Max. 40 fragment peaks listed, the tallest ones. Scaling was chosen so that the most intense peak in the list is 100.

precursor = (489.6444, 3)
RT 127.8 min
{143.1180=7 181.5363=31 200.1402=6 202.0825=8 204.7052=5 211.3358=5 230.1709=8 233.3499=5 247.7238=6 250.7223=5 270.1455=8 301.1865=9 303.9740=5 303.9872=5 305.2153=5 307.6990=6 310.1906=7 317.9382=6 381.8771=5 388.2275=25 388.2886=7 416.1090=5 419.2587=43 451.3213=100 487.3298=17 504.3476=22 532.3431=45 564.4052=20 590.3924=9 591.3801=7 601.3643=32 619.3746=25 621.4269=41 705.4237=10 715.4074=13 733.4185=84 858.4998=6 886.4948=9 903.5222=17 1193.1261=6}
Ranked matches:
#1 [TMTpro]-GGLSNLGIK[TMTpro] - almost certain
Theoretical neutral mass: 1465.9114 Da
Bonds covered: 7 of 8
Organism: Mus musculus
Observed mass: 1465.911 Da
Order not shown by the fragments: G1-G2
Fragment assignments:
202.0825: int. SN
305.2153: intact tag
419.2587: b2
451.3213: y1
504.3476: a3
532.3431: b3
564.4052: y2
591.3801: a4
601.3643: b4-H2O
619.3746: b4
621.4269: y3
705.4237: a5
715.4074: b5-H2O
733.4185: b5
886.4948: b7-NH3
903.5222: b7

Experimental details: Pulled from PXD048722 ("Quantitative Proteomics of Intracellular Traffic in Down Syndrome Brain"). Organism(s): Mus musculus. Recorded for this sample: strain: Ts65Dn x B6C3F1 offspring; material: cerebral cortex synaptic fraction; extract: Triton-insoluble synaptic fraction. Peptides were generated by digestion with trypsin. Mass spectrometer: Orbitrap Fusion.